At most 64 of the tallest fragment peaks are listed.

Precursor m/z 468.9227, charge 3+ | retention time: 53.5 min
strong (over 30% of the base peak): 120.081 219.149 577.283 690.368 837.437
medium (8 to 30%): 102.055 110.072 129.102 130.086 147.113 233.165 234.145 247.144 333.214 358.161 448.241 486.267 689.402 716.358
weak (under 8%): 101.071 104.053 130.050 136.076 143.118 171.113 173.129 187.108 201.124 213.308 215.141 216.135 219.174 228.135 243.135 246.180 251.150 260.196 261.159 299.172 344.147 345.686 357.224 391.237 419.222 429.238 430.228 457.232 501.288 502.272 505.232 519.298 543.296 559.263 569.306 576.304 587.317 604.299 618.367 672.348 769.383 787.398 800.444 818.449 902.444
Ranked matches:
1. RTVETEAVQMLK	99%
Modifications: none
Chemical formula: C59H105N17O20S
Explained intensity: 24%
Bonds covered: 9 of 11
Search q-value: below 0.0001
From protein: Serine/threonine-protein phosphatase 2A 56 kDa regulatory subunit (Ppp2r5d, Q7TNL5)
Location: 542-553
Precursor neutral mass: 1403.746 Da
Residues the ladder does not order: R1-V3
Peak identities: 102.055 imm(E), 147.113 y1, 129.102 y1-H2O, 689.402 y6, 130.086 y1-NH3, 486.267 b4, 716.358 b6, 357.224 b3, 569.306 b5-H2O, 519.298 y4, 587.317 b5, 618.367 y5, 502.272 y4-NH3, 787.398 b7, 391.237 y3, 260.196 y2, 104.053 imm(M), 818.449 y7, 101.071 imm(Q), 769.383 b7-H2O, 501.288 y4-H2O
Apparently also in the isolation window: VFIEDVSK, charge 2, m/z 468.76; its peaks: 234.145 y2, 247.144 b2, 333.214 y3, 448.241 y4, 577.283 y5, 604.299 b5, 690.368 y6, 837.437 y7

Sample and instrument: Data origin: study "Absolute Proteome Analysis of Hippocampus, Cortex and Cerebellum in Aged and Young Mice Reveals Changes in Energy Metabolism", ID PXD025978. The sample was prepared from Mus musculus. The sample: strain: C57BL/10J; extract: SDS lysate, MED FASP LysC and trypsin digest. Proteins were subjected to digestion with trypsin. Fragmentation by HCD; spectra measured on Q Exactive HF.